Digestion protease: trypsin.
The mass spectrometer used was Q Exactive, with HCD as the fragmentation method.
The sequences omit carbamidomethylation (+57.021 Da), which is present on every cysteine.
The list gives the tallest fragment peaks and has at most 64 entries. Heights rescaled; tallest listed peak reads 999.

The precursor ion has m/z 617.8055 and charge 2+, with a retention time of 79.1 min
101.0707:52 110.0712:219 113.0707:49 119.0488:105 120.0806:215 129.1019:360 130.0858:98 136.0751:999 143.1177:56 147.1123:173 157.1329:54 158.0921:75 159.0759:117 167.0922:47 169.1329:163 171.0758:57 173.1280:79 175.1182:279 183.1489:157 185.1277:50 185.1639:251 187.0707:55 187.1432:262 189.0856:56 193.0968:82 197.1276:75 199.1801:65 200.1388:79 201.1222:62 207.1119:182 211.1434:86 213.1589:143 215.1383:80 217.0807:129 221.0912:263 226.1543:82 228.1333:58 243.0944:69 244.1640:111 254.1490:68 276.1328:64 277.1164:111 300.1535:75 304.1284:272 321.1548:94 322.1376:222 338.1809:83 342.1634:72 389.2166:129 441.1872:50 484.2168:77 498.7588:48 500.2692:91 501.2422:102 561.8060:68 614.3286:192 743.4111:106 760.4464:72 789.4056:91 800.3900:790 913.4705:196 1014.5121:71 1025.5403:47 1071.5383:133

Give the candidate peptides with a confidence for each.
YGTIGEIYYR - 99%

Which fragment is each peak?
136.0751,imm(Y)
158.0921,y1-17
159.0759,internal GT
175.1182,y1
187.0707,internal GE
187.1432,internal TI-28
193.0968,a2
197.1276,internal TI-18
215.1383,internal TI
221.0912,b2
300.1535,internal IGE
304.1284,b3-18
321.1548,y2-17
322.1376,b3
338.1809,y2
484.2168,y3-17
498.7588,y8-18^2
501.2422,y3
614.3286,y4
800.3900,y6
913.4705,y7
1014.5121,y8
1071.5383,y9

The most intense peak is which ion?
The peak at m/z 136.0751 is assigned to imm(Y), which represents the immonium ion of tyrosine.

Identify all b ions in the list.
b2 and b3.